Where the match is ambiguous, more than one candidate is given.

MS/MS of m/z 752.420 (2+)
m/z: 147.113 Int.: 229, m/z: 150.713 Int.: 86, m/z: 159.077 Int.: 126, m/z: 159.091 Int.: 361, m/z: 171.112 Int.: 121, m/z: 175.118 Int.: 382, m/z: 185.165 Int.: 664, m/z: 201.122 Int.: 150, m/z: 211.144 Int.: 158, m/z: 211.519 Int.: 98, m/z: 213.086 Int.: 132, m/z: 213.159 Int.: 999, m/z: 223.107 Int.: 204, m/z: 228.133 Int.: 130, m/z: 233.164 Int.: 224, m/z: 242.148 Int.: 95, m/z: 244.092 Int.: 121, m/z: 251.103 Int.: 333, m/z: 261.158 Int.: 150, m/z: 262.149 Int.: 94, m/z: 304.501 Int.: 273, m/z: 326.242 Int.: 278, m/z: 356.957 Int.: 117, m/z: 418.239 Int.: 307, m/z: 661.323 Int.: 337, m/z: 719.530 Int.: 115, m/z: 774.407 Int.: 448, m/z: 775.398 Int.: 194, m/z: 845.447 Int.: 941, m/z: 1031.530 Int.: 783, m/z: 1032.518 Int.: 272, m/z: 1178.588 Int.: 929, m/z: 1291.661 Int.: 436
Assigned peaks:
159.091 → imm W
175.118 → y1
185.165 → a2
213.159 → b2
228.133 → int(LN)
233.164 → int(IF-CO)
244.092 → int(NE)
261.158 → int(IF)
262.149 → y2
326.242 → b3
418.239 → y4
661.323 → y6
774.407 → y7
845.447 → y8
1031.530 → y9
1178.588 → y10
Interpretation: LVIFWALNEGVSR
Probability correct: 0.99
Other candidates: none
Mods: none
Matched intensity: 69%
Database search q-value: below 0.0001
Source protein: E3 ubiquitin-protein ligase TRIP12 (TRIP12, Q14669)
Neutral mass: 1502.825 Da
Residues whose order the peaks leave open: L1-V2, N8-E9, G10-V11

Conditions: Sample origin: Homo sapiens. Sample conditions: material: cells; extract: streptavidin pull-down of biotinylated proteins. Peptides were produced with trypsin as the protease. Data acquired on Q Exactive HF. Charge deconvolution was applied to those fragments whose charge was readable.